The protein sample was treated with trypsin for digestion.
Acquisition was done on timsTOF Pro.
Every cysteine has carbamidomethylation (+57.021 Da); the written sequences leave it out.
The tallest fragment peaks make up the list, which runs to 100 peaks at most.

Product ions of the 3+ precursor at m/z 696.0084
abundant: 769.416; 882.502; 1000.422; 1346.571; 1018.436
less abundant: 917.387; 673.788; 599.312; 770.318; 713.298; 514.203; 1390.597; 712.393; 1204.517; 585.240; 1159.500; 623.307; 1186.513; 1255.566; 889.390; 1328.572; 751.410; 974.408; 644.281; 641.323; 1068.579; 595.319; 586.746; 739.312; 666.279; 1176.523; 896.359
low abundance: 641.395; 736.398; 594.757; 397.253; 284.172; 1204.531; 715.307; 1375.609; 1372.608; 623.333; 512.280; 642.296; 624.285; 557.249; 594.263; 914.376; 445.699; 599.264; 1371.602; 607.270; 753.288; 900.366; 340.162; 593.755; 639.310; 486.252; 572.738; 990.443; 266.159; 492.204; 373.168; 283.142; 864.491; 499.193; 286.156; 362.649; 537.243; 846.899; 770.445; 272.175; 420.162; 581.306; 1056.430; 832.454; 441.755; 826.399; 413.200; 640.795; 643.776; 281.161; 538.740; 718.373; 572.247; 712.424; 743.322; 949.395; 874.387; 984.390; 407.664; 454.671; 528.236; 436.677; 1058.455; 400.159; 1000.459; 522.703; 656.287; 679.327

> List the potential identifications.
1. NFDHAQGFTWIGLSDIHK	high, 99%

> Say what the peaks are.
266.159 → y2-H2O
284.172 → y2
373.168 → GLSD internal
397.253 → y3
400.159 → FDH internal
441.755 → y8++
512.280 → y4
514.203 → b4
581.306 → y5-H2O
585.240 → b5
593.755 → b10-H2O++
594.263 → b10-H2O++ isotope
599.312 → y5
712.393 → y6
713.298 → b6
751.410 → y7-H2O
753.288 → b7-NH3
769.416 → y7
770.318 → b7
864.491 → y8-H2O
882.502 → y8
889.390 → a8
900.366 → b8-NH3
917.387 → b8
990.443 → a9
1000.422 → b9-H2O
1018.436 → b9
1068.579 → y9
1176.523 → a10
1186.513 → b10-H2O
1204.517 → b10

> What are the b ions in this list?
b4, b5, b6, b7, b8, b9 and b10.